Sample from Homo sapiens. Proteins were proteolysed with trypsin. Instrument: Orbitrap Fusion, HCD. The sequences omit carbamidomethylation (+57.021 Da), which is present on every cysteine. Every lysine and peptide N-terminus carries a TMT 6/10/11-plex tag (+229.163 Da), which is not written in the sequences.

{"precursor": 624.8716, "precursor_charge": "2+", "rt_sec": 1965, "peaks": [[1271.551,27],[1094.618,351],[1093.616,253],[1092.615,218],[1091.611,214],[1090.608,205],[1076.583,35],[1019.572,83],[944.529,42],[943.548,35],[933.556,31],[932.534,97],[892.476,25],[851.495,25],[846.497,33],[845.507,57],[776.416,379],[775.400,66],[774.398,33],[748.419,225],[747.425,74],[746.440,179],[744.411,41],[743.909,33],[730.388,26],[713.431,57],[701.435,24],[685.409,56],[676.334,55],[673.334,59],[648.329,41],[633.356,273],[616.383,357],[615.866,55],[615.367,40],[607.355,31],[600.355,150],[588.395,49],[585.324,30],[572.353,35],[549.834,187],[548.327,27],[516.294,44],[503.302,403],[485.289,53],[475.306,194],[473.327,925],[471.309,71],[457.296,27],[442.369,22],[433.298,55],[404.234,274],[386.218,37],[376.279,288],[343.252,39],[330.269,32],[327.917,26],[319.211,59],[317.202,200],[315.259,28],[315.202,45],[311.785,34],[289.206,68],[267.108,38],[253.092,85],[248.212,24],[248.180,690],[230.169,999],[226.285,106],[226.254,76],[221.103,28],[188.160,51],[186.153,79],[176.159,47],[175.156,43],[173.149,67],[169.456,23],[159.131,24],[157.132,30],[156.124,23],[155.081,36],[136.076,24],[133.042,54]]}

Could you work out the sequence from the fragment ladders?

The precursor has m/z 624.8716 and charge 2+, which gives a neutral mass of 1247.729 Da.

y ions read from the C-terminal end; the starting point is water plus a proton (19.018):
y1 376.279: +357.261 = K(+229.16)
y2 473.327: +97.048 = P
y3 633.356: +160.029 = C(+57.02)
y4 746.440: +113.084 = L/I
y5 845.507: +99.067 = V
y6 932.534: +87.027 = S
From the last y ion up to MH+: 316.20 = S with the terminal +229.16

b series, read from the N-terminus, starting from a proton (1.007):
b1 317.202: +316.195 = S with the terminal +229.16
b2 404.234: +87.032 = S
b3 503.302: +99.068 = V
b4 616.383: +113.081 = L/I
b5 776.416: +160.033 = C(+57.02)
Delta (MH+ - H2O - last b): 454.31 = a gap (could be K(+229.16) + P, in either order)

The matched peptide is SSVLCPK, calculated mass 1247.731 Da. The ladders do not distinguish L from I.

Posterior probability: 0.99
Explained peaks:
- y1, 376.279
- y2, 473.327
- y3, 633.356
- y4, 746.440
- y5, 845.507
- y6, 932.534
- b1, 317.202
- b2, 404.234
- b3, 503.302
- b4, 616.383
- b5, 776.416
- b2-H2O, 386.218
- b3-H2O, 485.289
- a1, 289.206
- a3, 475.306
- a5, 748.419
- parent-H2O 2+, 615.866
- imm. C(cam), 133.042
- intact tag, 230.169